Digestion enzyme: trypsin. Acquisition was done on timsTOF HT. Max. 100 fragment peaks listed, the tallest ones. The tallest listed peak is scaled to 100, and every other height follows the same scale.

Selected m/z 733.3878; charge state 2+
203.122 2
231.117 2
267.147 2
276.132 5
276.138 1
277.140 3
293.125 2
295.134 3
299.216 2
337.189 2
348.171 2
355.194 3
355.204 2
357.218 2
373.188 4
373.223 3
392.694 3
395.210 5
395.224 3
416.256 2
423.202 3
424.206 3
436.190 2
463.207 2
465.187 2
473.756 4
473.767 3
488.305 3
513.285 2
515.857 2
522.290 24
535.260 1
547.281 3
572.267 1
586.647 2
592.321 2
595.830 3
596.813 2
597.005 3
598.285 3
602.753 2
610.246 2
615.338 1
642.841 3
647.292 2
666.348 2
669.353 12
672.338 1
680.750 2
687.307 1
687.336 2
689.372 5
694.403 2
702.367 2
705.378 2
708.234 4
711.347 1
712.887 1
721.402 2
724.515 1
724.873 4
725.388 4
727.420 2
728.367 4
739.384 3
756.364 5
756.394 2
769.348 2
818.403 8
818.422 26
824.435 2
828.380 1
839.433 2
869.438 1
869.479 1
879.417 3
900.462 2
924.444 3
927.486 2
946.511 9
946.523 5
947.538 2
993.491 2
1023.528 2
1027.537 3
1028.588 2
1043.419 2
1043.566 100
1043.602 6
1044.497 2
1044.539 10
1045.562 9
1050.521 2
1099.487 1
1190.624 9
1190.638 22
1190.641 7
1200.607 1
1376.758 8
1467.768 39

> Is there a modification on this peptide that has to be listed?
Yes, the peptide is modified: carbamidomethylation on C8.

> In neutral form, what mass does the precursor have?
1464.761 Da [(m/z − 1.00728) × 2].

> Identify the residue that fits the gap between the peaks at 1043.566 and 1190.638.
Gap of 147.072 observed, consistent with residue mass 147.068 for phenylalanine (F).

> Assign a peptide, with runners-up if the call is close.
GAFFPKEC(+57.02)LQIR
Estimated confidence: 0.99

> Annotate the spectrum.
b3 (276.132); int(PKE-H2O) (337.189); int(PKE) (355.194); int(FPK) (373.223); a4 (395.210); y3 (416.256); b4 (423.202); y7^2 (473.756); y8-H2O^2 (513.285); y8^2 (522.290); y9^2 (595.830); y10^2 (669.353); y5-NH3 (672.338); y5 (689.372); precursor-NH3^2 (724.873); int(PKEC(+57.02)LQ) (756.364); y6 (818.422); y7 (946.511); y8 (1043.566); b9 (1050.521); y9 (1190.638)

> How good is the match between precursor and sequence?
Theoretical m/z = 733.3847, thus error = +4.3 ppm.

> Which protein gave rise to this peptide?
DUF4377 domain-containing protein (D1632_13640, A0A3M7LC77), residues 2 to 13.

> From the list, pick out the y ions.
y3, y5, y6, y7, y8, y9 and y10.